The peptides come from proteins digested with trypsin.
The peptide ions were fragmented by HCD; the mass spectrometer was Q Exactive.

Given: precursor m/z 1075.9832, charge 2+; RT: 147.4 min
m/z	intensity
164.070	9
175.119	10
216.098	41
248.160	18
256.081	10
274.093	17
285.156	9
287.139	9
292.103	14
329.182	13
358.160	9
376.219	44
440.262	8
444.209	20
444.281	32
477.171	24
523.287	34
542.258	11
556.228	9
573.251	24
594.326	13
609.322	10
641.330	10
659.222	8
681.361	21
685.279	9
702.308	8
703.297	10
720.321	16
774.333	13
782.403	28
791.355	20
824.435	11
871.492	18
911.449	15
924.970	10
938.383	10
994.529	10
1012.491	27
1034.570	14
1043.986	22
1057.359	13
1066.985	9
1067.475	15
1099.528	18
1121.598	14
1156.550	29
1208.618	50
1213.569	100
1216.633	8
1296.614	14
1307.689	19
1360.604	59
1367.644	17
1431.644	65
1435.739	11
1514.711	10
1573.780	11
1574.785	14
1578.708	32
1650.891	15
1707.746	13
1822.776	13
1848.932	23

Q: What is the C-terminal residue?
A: That is lysine (K).

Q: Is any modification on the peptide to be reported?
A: Yes. Modification entry: oxidation on M8.

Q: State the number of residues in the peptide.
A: 21 amino acid residues.

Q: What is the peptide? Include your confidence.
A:
* TNLDEFAM(ox)GGSTETSAFGATK (prob. 99%)

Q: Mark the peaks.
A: 248.16 = y2, 376.22 = y4, 523.29 = y5, 594.33 = y6, 681.36 = y7, 782.40 = y8, 911.45 = y9, 1012.49 = y10, 1099.53 = y11, 1156.55 = y12, 1213.57 = y13, 1360.60 = y14, 1431.64 = y15, 1578.71 = y16, 1707.75 = y17, 1822.78 = y18, 216.10 = b2, 329.18 = b3, 444.21 = b4, 573.25 = b5, 720.32 = b6, 791.36 = b7, 1296.61 = y14-CH4SO, 1367.64 = y15-CH4SO, 1514.71 = y16-CH4SO, 556.23 = b5-NH3, 702.31 = b6-H2O, 703.30 = b6-NH3, 774.33 = b7-NH3, 1043.99 = parent-CH4SO^2+, 1066.99 = parent-H2O^2+, 1067.48 = parent-NH3^2+, 358.16 = int LDE

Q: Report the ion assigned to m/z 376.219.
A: The ion y4 accounts for m/z 376.219: the last 4 residues (GATK), charge 1+.

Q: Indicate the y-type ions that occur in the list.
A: y2, y4, y5, y6, y7, y8, y9, y10, y11, y12, y13, y14, y15, y16, y17 and y18.

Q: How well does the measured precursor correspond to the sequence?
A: The m/z calculates to 1075.9810, so the error is +2.1 ppm.

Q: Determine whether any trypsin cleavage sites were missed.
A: None.